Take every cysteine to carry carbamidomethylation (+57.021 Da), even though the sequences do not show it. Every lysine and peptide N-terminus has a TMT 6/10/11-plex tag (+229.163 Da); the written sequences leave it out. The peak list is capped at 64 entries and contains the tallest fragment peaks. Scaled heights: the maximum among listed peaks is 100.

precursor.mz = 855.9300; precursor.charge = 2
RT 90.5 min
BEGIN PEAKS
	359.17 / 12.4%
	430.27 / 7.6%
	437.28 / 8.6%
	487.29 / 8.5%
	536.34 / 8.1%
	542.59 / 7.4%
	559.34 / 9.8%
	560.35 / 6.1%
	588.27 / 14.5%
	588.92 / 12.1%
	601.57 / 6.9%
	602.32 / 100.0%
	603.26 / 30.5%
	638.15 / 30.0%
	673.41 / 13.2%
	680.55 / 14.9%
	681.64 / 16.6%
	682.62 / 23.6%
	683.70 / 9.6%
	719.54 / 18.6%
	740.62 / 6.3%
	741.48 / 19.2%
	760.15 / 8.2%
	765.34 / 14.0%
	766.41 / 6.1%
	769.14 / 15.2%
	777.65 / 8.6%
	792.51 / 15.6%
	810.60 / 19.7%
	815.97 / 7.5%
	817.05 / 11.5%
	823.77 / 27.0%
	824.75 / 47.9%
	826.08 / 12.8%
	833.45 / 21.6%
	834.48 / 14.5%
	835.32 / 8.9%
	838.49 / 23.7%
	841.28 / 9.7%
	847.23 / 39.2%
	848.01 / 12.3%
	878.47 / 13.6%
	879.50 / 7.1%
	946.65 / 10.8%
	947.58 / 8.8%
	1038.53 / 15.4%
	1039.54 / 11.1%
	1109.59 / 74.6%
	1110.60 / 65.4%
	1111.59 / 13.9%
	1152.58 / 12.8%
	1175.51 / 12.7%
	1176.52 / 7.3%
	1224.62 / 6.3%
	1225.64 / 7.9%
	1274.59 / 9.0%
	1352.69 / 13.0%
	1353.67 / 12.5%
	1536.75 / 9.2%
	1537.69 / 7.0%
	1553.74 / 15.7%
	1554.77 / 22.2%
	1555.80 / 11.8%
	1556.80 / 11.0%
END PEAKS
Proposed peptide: EQDYLCHVYVR (confident)
Formula: C73[13C]4H116N19[15N]O22S; Monoisotopic mass: 1709.8398 Da; Intensity explained: 55%; Bond coverage: 10 of 10; Taxon: Homo sapiens; Neutral mass: 1709.845 Da
Peak labels:
359.17  b1
437.28  y3
487.29  b2
536.34  y4
588.27  b7 2+
602.32  b3
603.26  b3 iso1
673.41  y5
719.54  b9 2+
765.34  b4
766.41  b4 iso1
769.14  b10 2+
833.45  y6
834.48  y6 iso1
847.23  precursor-H2O 2+
878.47  b5
879.50  b5 iso1
946.65  y7
1038.53  b6
1039.54  b6 iso1
1109.59  y8
1110.60  y8 iso1
1175.51  b7
1176.52  b7 iso1
1224.62  y9
1274.59  b8
1352.69  y10
1353.67  y10 iso1
1536.75  b10
1537.69  b10 iso1

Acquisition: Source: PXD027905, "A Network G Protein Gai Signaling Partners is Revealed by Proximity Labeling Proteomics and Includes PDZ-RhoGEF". Sample species: Homo sapiens. Protein cleavage by trypsin. Instrument and fragmentation method: Orbitrap Fusion, CID. Fragment m/z values are accurate only to about 0.5.